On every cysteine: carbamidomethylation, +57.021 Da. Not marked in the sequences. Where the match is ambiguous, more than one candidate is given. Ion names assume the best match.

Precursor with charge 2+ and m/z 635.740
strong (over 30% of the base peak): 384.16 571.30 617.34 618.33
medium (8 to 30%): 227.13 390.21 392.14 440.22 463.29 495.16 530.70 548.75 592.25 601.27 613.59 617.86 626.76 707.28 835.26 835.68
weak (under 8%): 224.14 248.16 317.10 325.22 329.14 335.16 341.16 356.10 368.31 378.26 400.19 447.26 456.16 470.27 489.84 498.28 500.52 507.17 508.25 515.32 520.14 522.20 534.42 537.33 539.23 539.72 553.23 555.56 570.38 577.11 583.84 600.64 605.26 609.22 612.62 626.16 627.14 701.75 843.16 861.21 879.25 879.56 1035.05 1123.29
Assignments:
  248.16 a(3)
  317.10 y(2)-18
  335.16 y(2)
  392.14 y(3)
  463.29 y(4)
  498.28 y(8)(2+)
  548.75 y(9)(2+)
  592.25 y(5)
  626.76 prec-18(2+)
  707.28 y(6)
  835.26 y(7)
  861.21 b(8)-18
  879.25 b(8)
Assignment: SSTCQDEAGCR, probability 99%
Theoretical neutral mass: 1269.4714 Da; Share of listed intensity explained: 21%; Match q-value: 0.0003; Taxon: Prymnesium parvum; Observed mass: 1269.465 Da; Order not shown by the fragments: C10-R11

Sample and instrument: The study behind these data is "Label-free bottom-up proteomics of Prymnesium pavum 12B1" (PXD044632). The material is from Prymnesium parvum. Sample conditions: strain: 12B1; material: lyophilized cell pellet; extract: tryptic peptides (urea/SDS lysate). For digestion, trypsin was used. MS2 spectra: CID, acquired on Orbitrap Fusion. Expect fragment mass errors of up to 0.5 m/z.